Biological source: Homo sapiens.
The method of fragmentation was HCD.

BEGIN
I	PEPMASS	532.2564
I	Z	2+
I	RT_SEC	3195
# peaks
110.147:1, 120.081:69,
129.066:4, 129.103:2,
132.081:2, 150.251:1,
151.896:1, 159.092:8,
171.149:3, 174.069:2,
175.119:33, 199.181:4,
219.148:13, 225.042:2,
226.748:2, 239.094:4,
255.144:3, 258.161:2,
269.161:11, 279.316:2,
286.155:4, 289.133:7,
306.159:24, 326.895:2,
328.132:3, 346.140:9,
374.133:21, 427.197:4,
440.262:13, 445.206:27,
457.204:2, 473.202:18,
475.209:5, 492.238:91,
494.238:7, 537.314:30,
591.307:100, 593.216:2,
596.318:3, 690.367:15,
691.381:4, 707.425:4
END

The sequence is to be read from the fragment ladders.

The uncharged mass of the precursor at m/z 532.2564 (2+) is 1062.498 Da.

From the C-terminus, the y series, with water plus one proton (19.018) as its origin:
y1 175.119: +156.101 = R
y2 306.159: +131.040 = M
y3 492.238: +186.079 = W
y4 591.307: +99.069 = V
Gap between the last y ion and the whole peptide (MH+): 472.20 = an unread stretch

Here is the b series, read from the N-terminus and starting from a proton (1.007):
b? 374.133: +373.126 = an unread stretch
b? 473.202: +99.069 = V

Combined: <gap 373.126>VVWMR. These steps give only the mass of each gap.

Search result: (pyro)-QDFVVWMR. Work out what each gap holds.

373.126: (pyro)-QDF, 373.127 by calculation
Total: 1062.496 Da calculated, 1062.498 Da from the precursor.

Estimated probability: 0.99
Matched peaks:
  120.081 imm(F)
  159.092 imm(W)
  175.119 y1
  258.161 int. VW-CO
  286.155 int. VW
  289.133 y2-NH3
  306.159 y2
  346.140 a3
  374.133 b3
  445.206 a4
  473.202 b4
  475.209 y3-NH3
  492.238 y3
  591.307 y4